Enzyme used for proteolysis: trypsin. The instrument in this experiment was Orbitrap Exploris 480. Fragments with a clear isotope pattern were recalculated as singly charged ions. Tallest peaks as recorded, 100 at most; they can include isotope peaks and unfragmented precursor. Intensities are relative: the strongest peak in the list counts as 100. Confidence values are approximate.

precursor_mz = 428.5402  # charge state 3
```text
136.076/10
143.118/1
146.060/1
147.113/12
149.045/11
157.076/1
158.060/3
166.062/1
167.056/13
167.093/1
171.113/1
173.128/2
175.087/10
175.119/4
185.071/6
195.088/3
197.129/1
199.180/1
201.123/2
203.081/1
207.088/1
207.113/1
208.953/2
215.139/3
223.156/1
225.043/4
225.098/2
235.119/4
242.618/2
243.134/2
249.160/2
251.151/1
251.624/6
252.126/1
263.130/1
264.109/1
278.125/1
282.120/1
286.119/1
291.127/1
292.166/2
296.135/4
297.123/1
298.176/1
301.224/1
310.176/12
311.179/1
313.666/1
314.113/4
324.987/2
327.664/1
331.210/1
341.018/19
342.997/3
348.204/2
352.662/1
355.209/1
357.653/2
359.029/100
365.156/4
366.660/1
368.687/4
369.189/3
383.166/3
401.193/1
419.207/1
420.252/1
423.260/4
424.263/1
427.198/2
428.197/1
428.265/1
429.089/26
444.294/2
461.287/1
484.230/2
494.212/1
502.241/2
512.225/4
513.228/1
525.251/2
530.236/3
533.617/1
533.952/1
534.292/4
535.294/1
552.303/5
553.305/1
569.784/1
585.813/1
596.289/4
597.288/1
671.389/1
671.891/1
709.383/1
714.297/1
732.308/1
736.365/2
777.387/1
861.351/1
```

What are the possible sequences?
TGHSFW[+15.9949]EIYK
Probability: 90%

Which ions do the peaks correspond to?
m/z 147.113: y1
m/z 310.176: y2
m/z 423.260: y3
m/z 552.303: y4
m/z 296.135: b3
m/z 383.166: b4
m/z 530.236: b5
m/z 732.308: b6
m/z 366.660: b6²⁺
m/z 861.351: b7
m/z 292.166: y2-H2O
m/z 534.292: y4-H2O
m/z 736.365: y5-H2O
m/z 368.687: y5-H2O²⁺
m/z 278.125: b3-H2O
m/z 365.156: b4-H2O
m/z 512.225: b5-H2O
m/z 714.297: b6-H2O
m/z 357.653: b6-H2O²⁺
m/z 502.241: a5
m/z 264.109: internal-GHS-H2O
m/z 282.120: internal-GHS
m/z 136.076: imm(Y)
m/z 311.179: y2 iso1
m/z 369.189: y5-H2O²⁺ iso1
m/z 424.263: y3 iso1
m/z 513.228: b5-H2O iso1
m/z 535.294: y4-H2O iso1
m/z 553.305: y4 iso1

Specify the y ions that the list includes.
y1, y2, y3 and y4.

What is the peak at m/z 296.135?
Ion: b3. m/z: 296.135. Corresponds to the first 3 residues (TGH), charge 1+.

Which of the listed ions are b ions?
b3, b4, b5, b6 and b7.

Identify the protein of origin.
Serine-protein kinase ATM (ATM, Q13315), residues 1745 to 1754.